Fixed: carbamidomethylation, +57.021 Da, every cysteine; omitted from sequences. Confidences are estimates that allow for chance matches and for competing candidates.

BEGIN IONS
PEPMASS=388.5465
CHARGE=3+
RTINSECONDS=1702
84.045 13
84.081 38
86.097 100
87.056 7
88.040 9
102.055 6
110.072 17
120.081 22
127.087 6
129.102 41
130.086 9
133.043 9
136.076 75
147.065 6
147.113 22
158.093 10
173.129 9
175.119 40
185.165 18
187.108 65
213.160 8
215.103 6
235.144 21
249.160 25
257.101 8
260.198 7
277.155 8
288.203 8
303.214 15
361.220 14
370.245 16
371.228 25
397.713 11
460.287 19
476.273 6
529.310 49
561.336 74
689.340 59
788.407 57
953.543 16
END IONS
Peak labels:
- 84.045: immonium E-18
- 84.081: immonium K-17
- 86.097: immonium L/I
- 102.055: immonium E
- 133.043: immonium C(cam)
- 136.076: immonium Y
- 158.093: y1-17
- 175.119: y1
- 185.165: int IV-28
- 213.160: int IV
- 235.144: a2
- 249.160: int YI-28
- 277.155: int YI
- 303.214: y2
- 529.310: y4
- 689.340: y5
- 788.407: y6
First choice: VYIVCPEKR - almost certain, 99%
Modified residues: only the fixed ones
Share of listed intensity explained: 57%
Observed mass: 1162.618 Da
Order taken from the database: V1-I3, P6-E7

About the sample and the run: The sample material stems from Schistosoma mansoni. The sample: material: esophageal fragment; time: adult, 45 days after mouse infection. The peptides result from digestion with trypsin.